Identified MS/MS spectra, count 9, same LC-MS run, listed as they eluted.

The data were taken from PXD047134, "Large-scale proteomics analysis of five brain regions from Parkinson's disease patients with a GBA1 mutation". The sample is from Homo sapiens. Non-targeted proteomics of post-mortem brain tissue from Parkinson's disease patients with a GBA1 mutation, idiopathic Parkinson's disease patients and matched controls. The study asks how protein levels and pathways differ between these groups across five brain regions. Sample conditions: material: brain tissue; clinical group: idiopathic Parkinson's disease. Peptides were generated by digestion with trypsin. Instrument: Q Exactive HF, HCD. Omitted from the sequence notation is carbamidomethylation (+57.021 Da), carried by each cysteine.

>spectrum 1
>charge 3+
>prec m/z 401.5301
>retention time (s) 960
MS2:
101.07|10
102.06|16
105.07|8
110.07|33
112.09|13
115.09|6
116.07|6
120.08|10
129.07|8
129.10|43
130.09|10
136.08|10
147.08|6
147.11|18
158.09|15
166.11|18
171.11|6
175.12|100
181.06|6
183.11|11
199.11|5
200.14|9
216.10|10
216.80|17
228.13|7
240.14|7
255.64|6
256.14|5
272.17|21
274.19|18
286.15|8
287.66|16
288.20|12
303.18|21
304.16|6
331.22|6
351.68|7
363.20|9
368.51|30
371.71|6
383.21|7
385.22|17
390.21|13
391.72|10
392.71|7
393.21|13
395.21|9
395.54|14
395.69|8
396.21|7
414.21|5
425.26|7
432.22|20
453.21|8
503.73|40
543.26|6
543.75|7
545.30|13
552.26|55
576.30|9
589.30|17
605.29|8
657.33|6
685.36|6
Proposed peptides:
1. VPTDREDSQR (0.99)
Fragment matches: 101.07 immonium Q, 102.06 immonium E, 112.09 immonium R-NH3, 158.09 y1-NH3, 175.12 y1, 286.15 y2-NH3, 303.18 y2, 368.51 y9³⁺, 390.21 y3, 395.69 y6²⁺, 453.21 y7²⁺, 503.73 y8²⁺, 543.75 y9-NH3²⁺, 552.26 y9²⁺

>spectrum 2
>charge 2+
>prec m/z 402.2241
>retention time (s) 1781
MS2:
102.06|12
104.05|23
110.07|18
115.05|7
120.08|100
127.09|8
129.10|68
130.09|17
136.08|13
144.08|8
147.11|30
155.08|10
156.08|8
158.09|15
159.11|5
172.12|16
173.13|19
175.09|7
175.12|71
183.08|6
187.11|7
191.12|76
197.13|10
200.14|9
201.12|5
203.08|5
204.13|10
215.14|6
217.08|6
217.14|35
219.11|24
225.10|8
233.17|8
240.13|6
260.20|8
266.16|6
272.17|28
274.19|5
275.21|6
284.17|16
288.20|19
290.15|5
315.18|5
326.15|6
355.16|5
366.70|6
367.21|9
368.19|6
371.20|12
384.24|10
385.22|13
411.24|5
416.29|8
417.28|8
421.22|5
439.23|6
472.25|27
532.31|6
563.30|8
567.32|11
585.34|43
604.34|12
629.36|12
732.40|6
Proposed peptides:
1. AFLTSHK (0.99)
Fragment matches: 110.07 immonium H, 120.08 immonium F, 129.10 y1-H2O, 130.09 y1-NH3, 147.11 y1, 191.12 a2, 219.11 b2, 266.16 y2-H2O, 284.17 y2, 326.15 int(TSH), 366.70 y6²⁺, 371.20 y3, 439.23 int(LTSH), 472.25 y4, 567.32 y5-H2O, 585.34 y5, 732.40 y6

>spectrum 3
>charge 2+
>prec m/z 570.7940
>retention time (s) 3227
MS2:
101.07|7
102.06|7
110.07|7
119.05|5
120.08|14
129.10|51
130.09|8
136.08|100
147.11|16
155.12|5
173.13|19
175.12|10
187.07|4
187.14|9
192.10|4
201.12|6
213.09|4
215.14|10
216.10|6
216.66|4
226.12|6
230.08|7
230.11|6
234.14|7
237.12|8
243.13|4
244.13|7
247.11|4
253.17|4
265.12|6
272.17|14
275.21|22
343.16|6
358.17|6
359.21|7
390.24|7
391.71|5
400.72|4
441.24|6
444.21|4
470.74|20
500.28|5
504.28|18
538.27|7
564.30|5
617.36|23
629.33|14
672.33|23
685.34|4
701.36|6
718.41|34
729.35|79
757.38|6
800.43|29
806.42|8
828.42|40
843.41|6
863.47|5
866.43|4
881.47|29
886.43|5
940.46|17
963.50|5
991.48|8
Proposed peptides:
1. TVPSAFHEPR (0.90)
Fragment matches: 102.06 immonium E, 110.07 immonium H, 120.08 immonium F, 173.13 a2, 175.12 y1, 201.12 b2, 272.17 y2, 470.74 y8²⁺, 538.27 y4, 685.34 y5, 843.41 y7, 940.46 y8
Looks chimeric with: LRTEGDGVYTLNDKK, 3+, precursor 570.30. Ions: 147.11 y1, 275.21 y2, 390.24 y3, 500.28 b4, 504.28 y4, 617.36 y5, 672.33 b6, 718.41 y6, 729.35 b7, 828.42 b8, 881.47 y7, 991.48 b9

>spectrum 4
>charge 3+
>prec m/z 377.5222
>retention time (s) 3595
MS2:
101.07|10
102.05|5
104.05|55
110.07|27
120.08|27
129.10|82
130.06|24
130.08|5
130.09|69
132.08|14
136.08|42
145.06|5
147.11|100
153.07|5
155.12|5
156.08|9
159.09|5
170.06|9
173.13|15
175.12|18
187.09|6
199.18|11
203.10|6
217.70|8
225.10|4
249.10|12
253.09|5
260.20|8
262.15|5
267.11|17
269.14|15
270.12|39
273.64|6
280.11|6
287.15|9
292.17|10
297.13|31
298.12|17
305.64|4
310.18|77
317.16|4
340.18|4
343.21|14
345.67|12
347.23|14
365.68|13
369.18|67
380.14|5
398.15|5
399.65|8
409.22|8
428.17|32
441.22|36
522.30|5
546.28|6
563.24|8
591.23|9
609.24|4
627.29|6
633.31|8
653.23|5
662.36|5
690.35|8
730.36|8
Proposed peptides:
1. EHMGESLSLK (0.90)
Fragment matches: 102.05 a1, 104.05 immonium M, 110.07 immonium H, 129.10 y1-H2O, 130.09 y1-NH3, 147.11 y1, 249.10 b2-H2O, 260.20 y2, 347.23 y3, 380.14 b3-H2O, 398.15 b3, 653.23 b6-H2O

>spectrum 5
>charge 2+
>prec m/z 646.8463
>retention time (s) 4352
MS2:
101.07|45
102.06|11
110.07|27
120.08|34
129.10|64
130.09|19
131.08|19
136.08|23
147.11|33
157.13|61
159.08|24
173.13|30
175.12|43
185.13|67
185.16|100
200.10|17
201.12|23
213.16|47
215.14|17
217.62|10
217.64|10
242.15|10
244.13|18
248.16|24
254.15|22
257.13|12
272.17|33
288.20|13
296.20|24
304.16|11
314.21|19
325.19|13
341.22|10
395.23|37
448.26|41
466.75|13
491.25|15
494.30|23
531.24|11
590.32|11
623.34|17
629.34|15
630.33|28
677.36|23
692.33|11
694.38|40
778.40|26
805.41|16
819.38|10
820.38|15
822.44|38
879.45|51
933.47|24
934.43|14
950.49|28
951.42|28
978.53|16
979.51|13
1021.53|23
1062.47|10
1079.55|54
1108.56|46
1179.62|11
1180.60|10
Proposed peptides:
1. LASAQQAEVFTK (0.99)
Fragment matches: 101.07 immonium Q, 102.06 immonium E, 120.08 immonium F, 129.10 y1-H2O, 130.09 y1-NH3, 147.11 y1, 157.13 a2, 185.13 b2, 248.16 y2, 254.15 b3-H2O, 325.19 b4-H2O, 395.23 y3, 466.75 y8-H2O²⁺, 494.30 y4, 623.34 y5, 694.38 y6, 805.41 y7-NH3, 822.44 y7, 933.47 y8-NH3, 950.49 y8, 1021.53 y9, 1108.56 y10
Looks chimeric with: LVTVTTSVGTGTR, 2+, precursor 646.37. Ions: 175.12 y1, 213.16 b2, 314.21 b3, 491.25 y5, 677.36 y7, 778.40 y8, 879.45 y9

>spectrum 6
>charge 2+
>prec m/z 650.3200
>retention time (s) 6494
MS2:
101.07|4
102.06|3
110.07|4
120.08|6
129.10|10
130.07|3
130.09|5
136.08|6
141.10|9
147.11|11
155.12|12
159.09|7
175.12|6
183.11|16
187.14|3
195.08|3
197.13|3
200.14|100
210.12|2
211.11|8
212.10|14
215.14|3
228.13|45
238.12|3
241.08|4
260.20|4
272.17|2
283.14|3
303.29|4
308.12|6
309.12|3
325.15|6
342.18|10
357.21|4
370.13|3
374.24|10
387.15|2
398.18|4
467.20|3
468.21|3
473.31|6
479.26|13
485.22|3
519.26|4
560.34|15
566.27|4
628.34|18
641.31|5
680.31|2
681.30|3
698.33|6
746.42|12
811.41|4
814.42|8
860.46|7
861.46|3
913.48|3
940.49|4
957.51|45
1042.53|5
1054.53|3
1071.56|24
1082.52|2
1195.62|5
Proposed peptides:
1. QEEVWPALGDR (0.90)
Fragment matches: 101.07 a1, 102.06 immonium E, 159.09 immonium W, 175.12 y1, 241.08 b2-NH3, 370.13 b3-NH3, 387.15 b3, 468.21 b4-H2O, 628.34 y6, 641.31 p-H2O²⁺, 814.42 y7, 1042.53 y9
Looks chimeric with: NINPNWSVNIK, 2+, precursor 649.85. Ions: 147.11 y1, 228.13 b2, 260.20 y2, 342.18 b3, 374.24 y3, 473.31 y4, 560.34 y5, 746.42 y6, 860.46 y7, 957.51 y8, 1071.56 y9

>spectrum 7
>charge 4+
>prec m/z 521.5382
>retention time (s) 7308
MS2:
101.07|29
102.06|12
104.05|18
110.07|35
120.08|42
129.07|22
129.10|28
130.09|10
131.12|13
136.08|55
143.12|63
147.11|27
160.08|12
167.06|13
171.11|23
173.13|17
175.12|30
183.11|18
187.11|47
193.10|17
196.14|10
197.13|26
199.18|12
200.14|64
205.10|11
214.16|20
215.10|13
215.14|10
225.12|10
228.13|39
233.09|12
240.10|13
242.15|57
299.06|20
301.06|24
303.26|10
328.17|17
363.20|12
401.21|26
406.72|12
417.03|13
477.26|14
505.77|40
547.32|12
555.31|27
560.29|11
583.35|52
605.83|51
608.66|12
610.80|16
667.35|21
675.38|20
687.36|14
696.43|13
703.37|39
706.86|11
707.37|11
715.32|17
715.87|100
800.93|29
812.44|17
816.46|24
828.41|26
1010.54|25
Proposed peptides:
1. GAIQLGIGYTVGHLSSKPER (0.99)
Fragment matches: 101.07 a2, 102.06 immonium E, 110.07 immonium H, 129.07 b2, 136.08 immonium Y, 143.12 int(LG-CO), 171.11 int(LG), 175.12 y1, 214.16 a3, 242.15 b3, 401.21 y3, 477.26 y8²⁺, 505.77 y9²⁺, 555.31 y10²⁺, 605.83 y11²⁺, 687.36 y12²⁺, 703.37 y6, 706.86 y13-H2O²⁺, 707.37 y13-NH3²⁺, 715.87 y13²⁺, 800.93 y15²⁺, 816.46 y7, 1010.54 y9
Looks chimeric with: NLLNMYHQALSTR, 3+, precursor 520.94. Ions: 228.13 b2, 363.20 y3, 547.32 y5, 675.38 y6, 812.44 y7

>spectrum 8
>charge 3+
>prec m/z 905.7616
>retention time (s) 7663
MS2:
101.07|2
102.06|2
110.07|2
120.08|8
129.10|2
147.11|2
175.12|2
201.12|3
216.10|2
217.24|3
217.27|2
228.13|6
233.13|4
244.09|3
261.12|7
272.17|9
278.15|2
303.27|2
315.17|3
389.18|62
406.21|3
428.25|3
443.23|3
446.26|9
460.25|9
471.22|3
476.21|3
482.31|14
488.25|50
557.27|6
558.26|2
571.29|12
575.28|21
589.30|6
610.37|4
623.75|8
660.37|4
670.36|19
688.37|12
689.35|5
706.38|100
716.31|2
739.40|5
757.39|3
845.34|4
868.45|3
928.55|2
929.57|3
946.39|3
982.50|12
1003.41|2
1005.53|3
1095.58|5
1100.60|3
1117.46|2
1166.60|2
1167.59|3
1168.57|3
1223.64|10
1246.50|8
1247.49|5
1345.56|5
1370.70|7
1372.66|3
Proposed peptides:
1. HFSQSEETGNEVFGALNEEQPLPR (0.99)
Fragment matches: 101.07 immonium Q, 102.06 immonium E, 110.07 immonium H, 120.08 immonium F, 175.12 y1, 272.17 y2, 482.31 y4, 610.37 y5, 623.75 b11²⁺, 716.31 b6, 739.40 y6, 845.34 b7, 868.45 y7, 946.39 b8, 982.50 y8, 1003.41 b9, 1095.58 y9, 1117.46 b10, 1166.60 y10, 1167.59 y10 13C, 1223.64 y11, 1246.50 b11, 1345.56 b12, 1370.70 y12

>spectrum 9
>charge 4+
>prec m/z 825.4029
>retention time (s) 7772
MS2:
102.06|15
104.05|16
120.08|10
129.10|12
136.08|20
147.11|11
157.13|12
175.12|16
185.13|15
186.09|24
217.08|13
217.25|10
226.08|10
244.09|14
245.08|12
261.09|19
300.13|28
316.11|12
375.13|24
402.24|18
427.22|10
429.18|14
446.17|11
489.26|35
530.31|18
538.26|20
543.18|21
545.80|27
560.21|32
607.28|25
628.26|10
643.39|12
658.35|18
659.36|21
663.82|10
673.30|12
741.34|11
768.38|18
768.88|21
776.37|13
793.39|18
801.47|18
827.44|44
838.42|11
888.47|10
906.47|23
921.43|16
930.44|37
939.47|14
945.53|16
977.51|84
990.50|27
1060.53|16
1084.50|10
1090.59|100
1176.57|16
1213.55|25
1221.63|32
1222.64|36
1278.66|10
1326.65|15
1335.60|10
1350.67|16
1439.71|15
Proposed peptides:
1. LPHNATTGYEELLPEGGSAEATDGSGTLQGGLR (0.90)
Fragment matches: 102.06 immonium E, 136.08 immonium Y, 175.12 y1, 226.08 int(EGG-H2O), 244.09 int(EGG), 402.24 y4, 530.31 y5, 607.28 b11²⁺, 643.39 y6, 663.82 b12²⁺, 768.88 b14²⁺, 801.47 y8, 888.47 y9, 921.43 y20-H2O²⁺, 930.44 y20²⁺, 945.53 y10, 1060.53 y11, 1084.50 b10, 1213.55 b11, 1326.65 b12, 1439.71 b13